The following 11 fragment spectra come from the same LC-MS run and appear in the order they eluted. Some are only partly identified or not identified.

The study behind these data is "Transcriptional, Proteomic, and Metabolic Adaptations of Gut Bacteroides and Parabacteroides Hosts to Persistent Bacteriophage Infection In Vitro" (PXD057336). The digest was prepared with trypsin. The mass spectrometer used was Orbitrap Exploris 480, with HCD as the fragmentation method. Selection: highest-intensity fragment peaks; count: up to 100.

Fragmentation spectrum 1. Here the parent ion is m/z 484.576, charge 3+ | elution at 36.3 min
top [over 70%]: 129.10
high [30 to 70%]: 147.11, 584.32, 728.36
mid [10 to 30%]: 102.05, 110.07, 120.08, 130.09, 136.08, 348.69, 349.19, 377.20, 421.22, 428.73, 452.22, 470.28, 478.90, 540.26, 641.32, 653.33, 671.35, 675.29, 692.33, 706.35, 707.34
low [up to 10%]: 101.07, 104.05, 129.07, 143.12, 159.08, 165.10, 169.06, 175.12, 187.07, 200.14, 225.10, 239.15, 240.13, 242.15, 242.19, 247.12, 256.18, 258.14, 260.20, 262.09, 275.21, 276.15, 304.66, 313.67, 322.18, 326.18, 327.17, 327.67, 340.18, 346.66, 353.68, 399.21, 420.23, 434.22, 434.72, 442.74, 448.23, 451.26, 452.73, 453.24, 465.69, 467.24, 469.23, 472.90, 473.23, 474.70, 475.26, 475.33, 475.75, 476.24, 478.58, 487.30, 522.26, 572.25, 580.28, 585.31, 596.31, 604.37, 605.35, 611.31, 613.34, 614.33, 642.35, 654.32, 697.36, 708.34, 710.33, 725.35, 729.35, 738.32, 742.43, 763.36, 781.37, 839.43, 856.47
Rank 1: no confident match

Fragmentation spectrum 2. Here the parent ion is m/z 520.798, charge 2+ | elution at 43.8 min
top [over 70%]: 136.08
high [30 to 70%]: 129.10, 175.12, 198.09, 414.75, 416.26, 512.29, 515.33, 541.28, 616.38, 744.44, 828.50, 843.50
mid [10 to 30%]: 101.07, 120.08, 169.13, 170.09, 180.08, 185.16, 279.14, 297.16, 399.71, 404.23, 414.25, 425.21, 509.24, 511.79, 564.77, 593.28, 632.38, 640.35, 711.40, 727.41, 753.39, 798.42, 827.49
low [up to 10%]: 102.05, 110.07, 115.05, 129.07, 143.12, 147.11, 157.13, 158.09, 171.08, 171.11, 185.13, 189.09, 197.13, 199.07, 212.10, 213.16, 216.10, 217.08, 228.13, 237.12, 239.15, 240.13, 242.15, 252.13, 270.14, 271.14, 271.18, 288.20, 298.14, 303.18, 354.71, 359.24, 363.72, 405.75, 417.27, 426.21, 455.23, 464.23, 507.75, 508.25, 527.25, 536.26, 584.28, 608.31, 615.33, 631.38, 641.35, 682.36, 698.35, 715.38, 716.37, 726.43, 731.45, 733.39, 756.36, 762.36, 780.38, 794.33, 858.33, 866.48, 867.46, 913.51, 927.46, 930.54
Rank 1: QS[Dehydrated]VQTVGAIR [85%]
Interpreted peaks:
  101.07 a1+
  129.07 int. GA
  157.13 int. AI-CO
  158.09 y1-NH3+
  170.09 a2+
  175.12 y1+
  180.08 b2-H2O+
  185.13 int. AI
  198.09 b2+
  228.13 int. VQ
  242.15 int. GAI
  271.18 y2-NH3+
  279.14 b3-H2O+
  288.20 y2+
  297.16 b3+
  359.24 y3+
  363.72 y7-H2O++
  416.26 y4+
  425.21 b4+
  508.25 b5-H2O+
  509.24 b5-NH3+
  511.79 parent-H2O++
  512.29 parent-NH3++
  515.33 y5+
  608.31 b6-NH3+
  616.38 y6+
  726.43 y7-H2O+
  727.41 y7-NH3+
  744.44 y7+
  753.39 b8+
  843.50 y8+

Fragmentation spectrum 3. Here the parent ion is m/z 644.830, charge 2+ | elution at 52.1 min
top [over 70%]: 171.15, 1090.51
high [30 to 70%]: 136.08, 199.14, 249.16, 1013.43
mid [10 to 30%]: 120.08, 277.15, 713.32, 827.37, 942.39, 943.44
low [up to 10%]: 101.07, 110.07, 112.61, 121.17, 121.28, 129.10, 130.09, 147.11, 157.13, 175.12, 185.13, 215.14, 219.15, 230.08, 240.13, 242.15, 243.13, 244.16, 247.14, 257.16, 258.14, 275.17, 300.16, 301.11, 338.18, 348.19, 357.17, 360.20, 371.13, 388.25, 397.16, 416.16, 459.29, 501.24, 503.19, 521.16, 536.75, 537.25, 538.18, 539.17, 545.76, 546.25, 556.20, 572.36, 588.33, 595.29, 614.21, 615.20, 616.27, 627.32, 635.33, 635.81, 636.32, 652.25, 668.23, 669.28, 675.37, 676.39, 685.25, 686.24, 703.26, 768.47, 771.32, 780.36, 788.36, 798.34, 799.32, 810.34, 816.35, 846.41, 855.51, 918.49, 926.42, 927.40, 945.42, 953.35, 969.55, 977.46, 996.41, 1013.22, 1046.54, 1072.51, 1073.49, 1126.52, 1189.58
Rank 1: VVFNGN[Ammonia-loss]SEAIQK [45%] / VVFN[Ammonia-loss]GNSEAIQK [30%]
Interpreted peaks for the first candidate:
  101.07 Q immonium
  120.08 F immonium
  129.10 y1-H2O+
  130.09 y1-NH3+
  147.11 y1+
  157.13 int. AI-CO
  171.15 a2+
  185.13 int. AI
  199.14 b2+
  219.15 int. VF-CO
  242.15 int. IQ
  247.14 int. VF
  257.16 y2-H2O+
  258.14 y2-NH3+
  275.17 y2+
  388.25 y3+
  416.16 int. FNGN[Ammonia-loss]
  459.29 y4+
  536.75 y10-H2O++
  537.25 y10-NH3++
  545.76 y10++
  588.33 y5+
  595.29 y11++
  675.37 y6+
  926.42 y9-NH3+
  943.44 y9+
  1072.51 y10-H2O+
  1073.49 y10-NH3+
  1090.51 y10+
  1189.58 y11+

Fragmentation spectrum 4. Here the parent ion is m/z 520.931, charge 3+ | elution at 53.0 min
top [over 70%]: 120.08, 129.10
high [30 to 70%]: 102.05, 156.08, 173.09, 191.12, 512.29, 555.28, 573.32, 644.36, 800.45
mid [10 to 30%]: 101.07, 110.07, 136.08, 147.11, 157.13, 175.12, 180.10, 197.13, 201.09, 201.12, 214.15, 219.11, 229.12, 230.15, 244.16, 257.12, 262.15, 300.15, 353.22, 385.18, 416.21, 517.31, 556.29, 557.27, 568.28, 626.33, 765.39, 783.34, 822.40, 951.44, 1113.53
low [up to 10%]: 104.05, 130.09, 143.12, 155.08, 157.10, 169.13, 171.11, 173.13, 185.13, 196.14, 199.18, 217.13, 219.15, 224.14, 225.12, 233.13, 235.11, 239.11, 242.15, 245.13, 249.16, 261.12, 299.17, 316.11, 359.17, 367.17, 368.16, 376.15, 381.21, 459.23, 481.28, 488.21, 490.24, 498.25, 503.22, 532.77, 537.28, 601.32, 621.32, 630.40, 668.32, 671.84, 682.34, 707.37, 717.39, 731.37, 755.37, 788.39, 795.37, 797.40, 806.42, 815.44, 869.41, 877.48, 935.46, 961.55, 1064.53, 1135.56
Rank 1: AFTKPFNEAGIQTH [99%]
Interpreted peaks:
  101.07 Q immonium
  102.05 E immonium
  110.07 H immonium
  120.08 F immonium
  156.08 y1+
  191.12 a2+
  219.11 b2+
  239.11 y2-H2O+
  242.15 int. AGI
  257.12 y2+
  299.17 int. GIQ
  367.17 y3-H2O+
  368.16 y3-NH3+
  385.18 y3+
  459.23 b8-H2O++
  537.28 y5-H2O+
  557.27 y10++
  621.32 y11++
  626.33 y6+
  671.84 y12++
  755.37 y7+
  806.42 b7+
  869.41 y8+
  935.46 b8+
  1113.53 y10+

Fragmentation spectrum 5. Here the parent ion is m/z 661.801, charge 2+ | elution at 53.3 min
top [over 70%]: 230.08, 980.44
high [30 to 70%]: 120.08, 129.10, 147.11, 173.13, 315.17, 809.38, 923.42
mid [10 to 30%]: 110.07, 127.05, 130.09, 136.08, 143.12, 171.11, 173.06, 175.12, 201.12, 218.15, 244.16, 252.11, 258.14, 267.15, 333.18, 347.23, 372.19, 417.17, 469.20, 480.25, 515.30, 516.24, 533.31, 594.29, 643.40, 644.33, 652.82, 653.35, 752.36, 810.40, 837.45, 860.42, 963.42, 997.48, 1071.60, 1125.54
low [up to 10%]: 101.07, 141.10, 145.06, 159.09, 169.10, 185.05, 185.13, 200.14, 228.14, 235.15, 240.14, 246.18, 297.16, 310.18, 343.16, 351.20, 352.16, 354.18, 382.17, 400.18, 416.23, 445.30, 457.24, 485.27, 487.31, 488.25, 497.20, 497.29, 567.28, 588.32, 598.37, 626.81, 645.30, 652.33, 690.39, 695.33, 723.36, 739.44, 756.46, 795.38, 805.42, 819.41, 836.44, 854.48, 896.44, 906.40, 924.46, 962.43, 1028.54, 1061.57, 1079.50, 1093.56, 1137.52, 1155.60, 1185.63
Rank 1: N[Deamidated]GGLGNGGTNFDAK [98%]
Interpreted peaks:
  120.08 F immonium
  129.10 y1-H2O+
  130.09 y1-NH3+
  143.12 int. GL-CO
  145.06 a2+
  147.11 y1+
  171.11 int. GL
  173.06 b2+
  200.14 y2-H2O+
  201.12 y2-NH3+
  218.15 y2+
  228.14 int. GGL
  230.08 b3+
  315.17 y3-H2O+
  333.18 y3+
  343.16 b4+
  372.19 a5+
  382.17 b5-H2O+
  400.18 b5+
  480.25 y4+
  594.29 y5+
  695.33 y6+
  752.36 y7+
  809.38 y8+
  906.40 y9-NH3+
  923.42 y9+
  962.43 y10-H2O+
  963.42 y10-NH3+
  980.44 y10+

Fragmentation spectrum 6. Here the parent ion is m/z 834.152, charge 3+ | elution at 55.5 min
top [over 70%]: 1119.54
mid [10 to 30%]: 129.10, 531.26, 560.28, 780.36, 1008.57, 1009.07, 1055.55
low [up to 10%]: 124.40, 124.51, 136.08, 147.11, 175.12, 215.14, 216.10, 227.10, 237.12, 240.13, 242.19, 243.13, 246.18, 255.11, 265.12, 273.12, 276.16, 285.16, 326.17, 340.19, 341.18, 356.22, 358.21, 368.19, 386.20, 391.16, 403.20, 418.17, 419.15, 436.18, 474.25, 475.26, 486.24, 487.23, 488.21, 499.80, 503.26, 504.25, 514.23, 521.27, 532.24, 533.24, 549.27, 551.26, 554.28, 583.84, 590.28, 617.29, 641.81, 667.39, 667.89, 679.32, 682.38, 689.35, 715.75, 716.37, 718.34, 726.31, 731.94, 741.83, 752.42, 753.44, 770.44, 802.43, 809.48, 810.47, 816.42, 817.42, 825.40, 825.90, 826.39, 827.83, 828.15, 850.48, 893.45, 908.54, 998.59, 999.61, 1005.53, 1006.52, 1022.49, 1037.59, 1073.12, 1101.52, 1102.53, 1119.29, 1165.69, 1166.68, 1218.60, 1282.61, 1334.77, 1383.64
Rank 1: EILKPEVVEKPAPAPVVAKEEVK picked at isotope +1 [99%]
Protein's organism: Bacteroides intestinalis
Interpreted peaks:
  129.10 y1-H2O+
  147.11 y1+
  215.14 a2+
  243.13 b2+
  246.18 y2+
  356.22 b3+
  499.80 y9++
  583.84 y11++
  667.39 b12++
  667.89 y13++
  731.94 y14++
  809.48 b7+
  828.15 parent-NH3+++
  908.54 b8+
  998.59 y9+
  1008.57 y19++
  1009.07 y19++ isotope
  1037.59 b9+
  1165.69 b10+
  1166.68 y11+
  1334.77 y13+

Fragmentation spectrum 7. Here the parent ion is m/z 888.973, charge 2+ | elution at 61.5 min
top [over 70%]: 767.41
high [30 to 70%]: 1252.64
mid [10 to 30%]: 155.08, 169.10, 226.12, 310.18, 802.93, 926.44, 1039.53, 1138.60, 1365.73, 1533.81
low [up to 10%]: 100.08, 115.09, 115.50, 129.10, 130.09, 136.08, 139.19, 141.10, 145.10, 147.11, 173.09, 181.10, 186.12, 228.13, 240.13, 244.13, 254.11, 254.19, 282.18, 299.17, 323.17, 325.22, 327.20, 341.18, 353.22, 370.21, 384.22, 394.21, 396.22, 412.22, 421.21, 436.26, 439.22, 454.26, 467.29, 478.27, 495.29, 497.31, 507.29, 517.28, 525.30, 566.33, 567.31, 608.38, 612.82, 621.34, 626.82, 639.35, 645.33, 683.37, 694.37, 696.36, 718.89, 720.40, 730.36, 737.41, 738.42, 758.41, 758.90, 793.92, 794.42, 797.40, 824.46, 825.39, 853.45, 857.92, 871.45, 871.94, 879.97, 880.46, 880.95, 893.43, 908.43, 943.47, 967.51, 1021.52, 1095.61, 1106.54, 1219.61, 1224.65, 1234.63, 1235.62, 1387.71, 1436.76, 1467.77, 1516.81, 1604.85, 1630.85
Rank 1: ATAPAINVLETEKEYK [99%]
Interpreted peaks:
  129.10 y1-H2O+
  130.09 y1-NH3+
  136.08 Y immonium
  141.10 int. AP-CO
  145.10 a2+
  147.11 y1+
  155.08 b2-H2O+
  169.10 int. AP
  173.09 b2+
  226.12 b3-H2O+
  228.13 int. IN
  240.13 int. APA
  244.13 b3+
  282.18 int. PAI
  299.17 int. AIN
  310.18 y2+
  323.17 b4-H2O+
  327.20 int. INV
  341.18 b4+
  353.22 int. APAI
  384.22 a5+
  394.21 b5-H2O+
  396.22 int. PAIN
  412.22 b5+
  421.21 y3-H2O+
  439.22 y3+
  495.29 int. PAINV
  497.31 a6+
  507.29 b6-H2O+
  525.30 b6+
  567.31 y4+
  621.34 b7-H2O+
  626.82 y10++
  639.35 b7+
  683.37 y11++
  696.36 y5+
  718.89 y12++
  720.40 b8-H2O+
  738.42 b8+
  758.41 y13-H2O++
  758.90 y13-NH3++
  767.41 y13++
  793.92 y14-H2O++
  794.42 y14-NH3++
  797.40 y6+
  802.93 y14++
  853.45 y15++
  879.97 parent-H2O++
  880.46 parent-NH3++
  908.43 y7-H2O+
  926.44 y7+
  1021.52 y8-H2O+
  1039.53 y8+
  1138.60 y9+
  1234.63 y10-H2O+
  1235.62 y10-NH3+
  1252.64 y10+
  1365.73 y11+
  1436.76 y12+
  1467.77 b14+
  1533.81 y13+
  1604.85 y14+

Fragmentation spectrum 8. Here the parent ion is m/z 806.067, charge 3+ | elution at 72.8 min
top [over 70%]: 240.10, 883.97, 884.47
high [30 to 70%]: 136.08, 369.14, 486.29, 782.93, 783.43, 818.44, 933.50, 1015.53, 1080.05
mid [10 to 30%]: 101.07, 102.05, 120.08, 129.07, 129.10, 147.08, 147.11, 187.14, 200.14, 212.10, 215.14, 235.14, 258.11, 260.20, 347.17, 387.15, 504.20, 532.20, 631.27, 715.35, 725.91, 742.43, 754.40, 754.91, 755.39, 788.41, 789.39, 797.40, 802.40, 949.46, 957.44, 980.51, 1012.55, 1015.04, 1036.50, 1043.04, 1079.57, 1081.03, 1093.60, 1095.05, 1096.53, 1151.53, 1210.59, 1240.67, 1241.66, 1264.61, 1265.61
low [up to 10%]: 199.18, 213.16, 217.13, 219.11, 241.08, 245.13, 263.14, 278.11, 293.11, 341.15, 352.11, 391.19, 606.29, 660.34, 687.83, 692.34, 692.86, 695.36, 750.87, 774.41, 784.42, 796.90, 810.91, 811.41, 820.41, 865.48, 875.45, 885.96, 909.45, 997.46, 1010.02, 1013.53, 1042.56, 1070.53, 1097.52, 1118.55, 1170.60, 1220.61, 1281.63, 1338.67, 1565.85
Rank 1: EQEYVMAGGPLFIDKNHPELK picked at isotope +1 [99%]
Protein's organism: Bacteroides intestinalis
Interpreted peaks:
  101.07 Q immonium
  102.05 a1+
  120.08 F immonium
  129.07 int. AG
  129.10 y1-H2O+
  136.08 Y immonium
  147.11 y1+
  212.10 int. GGP
  235.14 int. YV-CO
  240.10 b2-H2O+
  241.08 b2-NH3+
  258.11 b2+
  260.20 y2+
  263.14 int. YV
  293.11 int. EY
  369.14 b3-H2O+
  387.15 b3+
  486.29 y4+
  532.20 b4-H2O+
  631.27 b5-H2O+
  725.91 y12++
  774.41 y14-NH3++
  782.93 y14++
  783.43 y14++ isotope
  818.44 y15++
  865.48 y7+
  875.45 y16-NH3++
  883.97 y16++
  884.47 y16++ isotope
  933.50 y17++
  980.51 y8+
  1015.04 y18++
  1015.53 y18++ isotope
  1093.60 y9+
  1240.67 y10+

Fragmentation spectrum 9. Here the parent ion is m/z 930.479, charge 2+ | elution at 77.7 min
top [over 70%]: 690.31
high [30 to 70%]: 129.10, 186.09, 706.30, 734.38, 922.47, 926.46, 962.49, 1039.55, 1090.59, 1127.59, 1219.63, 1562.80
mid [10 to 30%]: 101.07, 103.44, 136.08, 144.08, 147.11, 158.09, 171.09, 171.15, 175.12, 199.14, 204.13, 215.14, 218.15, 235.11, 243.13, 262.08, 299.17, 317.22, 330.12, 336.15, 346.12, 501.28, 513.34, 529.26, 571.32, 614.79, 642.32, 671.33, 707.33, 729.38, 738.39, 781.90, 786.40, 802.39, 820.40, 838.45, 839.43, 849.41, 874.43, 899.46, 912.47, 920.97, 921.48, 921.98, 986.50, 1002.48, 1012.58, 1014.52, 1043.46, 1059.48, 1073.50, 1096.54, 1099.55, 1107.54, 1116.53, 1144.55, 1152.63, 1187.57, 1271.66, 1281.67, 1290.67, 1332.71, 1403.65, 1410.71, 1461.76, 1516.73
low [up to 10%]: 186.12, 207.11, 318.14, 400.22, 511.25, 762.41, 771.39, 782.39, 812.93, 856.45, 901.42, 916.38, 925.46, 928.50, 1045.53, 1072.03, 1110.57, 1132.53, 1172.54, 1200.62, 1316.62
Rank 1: AYTLEEILSNHEQIAK picked at isotope +1 [99%]
Interpreted peaks:
  101.07 Q immonium
  129.10 y1-H2O+
  136.08 Y immonium
  147.11 y1+
  207.11 a2+
  218.15 y2+
  235.11 b2+
  318.14 b3-H2O+
  336.15 b3+
  707.33 b6+
  762.41 y13++
  802.39 b7-H2O+
  812.93 y14++
  820.40 b7+
  839.43 y7+
  920.97 parent-H2O++
  921.48 parent-H2O++ isotope
  921.98 parent-H2O++ 2nd isotope
  926.46 y8+
  1039.55 y9+
  1152.63 y10+
  1281.67 y11+
  1410.71 y12+

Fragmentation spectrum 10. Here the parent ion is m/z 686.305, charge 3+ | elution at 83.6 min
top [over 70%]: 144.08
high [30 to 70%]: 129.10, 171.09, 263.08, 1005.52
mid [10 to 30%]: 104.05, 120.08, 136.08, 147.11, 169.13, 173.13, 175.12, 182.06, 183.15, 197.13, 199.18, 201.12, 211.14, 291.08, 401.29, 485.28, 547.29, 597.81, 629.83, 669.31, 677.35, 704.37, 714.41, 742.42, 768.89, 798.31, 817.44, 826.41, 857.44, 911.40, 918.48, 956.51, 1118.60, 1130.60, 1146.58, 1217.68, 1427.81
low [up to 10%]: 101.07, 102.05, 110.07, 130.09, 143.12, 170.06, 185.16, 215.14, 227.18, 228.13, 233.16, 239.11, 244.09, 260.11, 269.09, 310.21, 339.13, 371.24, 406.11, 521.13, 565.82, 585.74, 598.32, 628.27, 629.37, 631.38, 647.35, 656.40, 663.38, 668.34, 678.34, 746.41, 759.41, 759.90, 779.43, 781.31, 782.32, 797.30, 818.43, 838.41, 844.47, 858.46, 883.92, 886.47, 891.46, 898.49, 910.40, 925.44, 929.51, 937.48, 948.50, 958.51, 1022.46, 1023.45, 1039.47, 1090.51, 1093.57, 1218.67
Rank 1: C[Pyro-carbamidomethyl]FDDENVTHVDGSINPVR [75%]
Interpreted peaks:
  102.05 E immonium
  110.07 H immonium
  120.08 F immonium
  175.12 y1+
  263.08 a2+
  291.08 b2+
  371.24 y3+
  406.11 b3+
  485.28 y4+
  521.13 b4+
  547.29 y10++
  597.81 y11++
  647.35 y12++
  704.37 y13++
  742.42 y7+
  768.89 y14++
  826.41 y15++
  857.44 y8+
  883.92 y16++
  956.51 y9+
  1093.57 y10+

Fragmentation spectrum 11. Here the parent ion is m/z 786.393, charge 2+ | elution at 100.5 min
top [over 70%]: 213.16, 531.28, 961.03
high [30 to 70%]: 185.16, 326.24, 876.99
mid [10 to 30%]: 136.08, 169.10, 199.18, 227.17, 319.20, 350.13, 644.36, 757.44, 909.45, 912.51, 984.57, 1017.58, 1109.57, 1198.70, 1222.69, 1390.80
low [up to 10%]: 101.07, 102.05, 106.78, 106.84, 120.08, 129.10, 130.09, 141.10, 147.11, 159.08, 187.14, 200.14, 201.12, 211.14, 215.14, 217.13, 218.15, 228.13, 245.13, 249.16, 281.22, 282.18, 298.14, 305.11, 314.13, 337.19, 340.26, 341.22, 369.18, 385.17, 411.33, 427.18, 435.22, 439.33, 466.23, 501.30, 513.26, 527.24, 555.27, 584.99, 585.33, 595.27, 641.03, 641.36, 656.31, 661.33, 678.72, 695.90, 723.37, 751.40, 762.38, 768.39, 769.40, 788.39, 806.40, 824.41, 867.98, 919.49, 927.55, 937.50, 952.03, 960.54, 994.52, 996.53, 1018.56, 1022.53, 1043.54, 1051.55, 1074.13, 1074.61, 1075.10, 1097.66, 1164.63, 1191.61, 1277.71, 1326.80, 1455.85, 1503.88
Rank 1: N[Deamidated]AYISIFTC[Carbamidomethyl]PSVAK [90%]
Interpreted peaks:
  120.08 F immonium
  129.10 y1-H2O+
  130.09 y1-NH3+
  136.08 Y immonium
  147.11 y1+
  159.08 a2+
  200.14 y2-H2O+
  201.12 y2-NH3+
  218.15 y2+
  350.13 b3+
  501.30 y5+
  661.33 y6+
  762.38 y7+
  909.45 y8+
  1022.53 y9+
  1109.57 y10+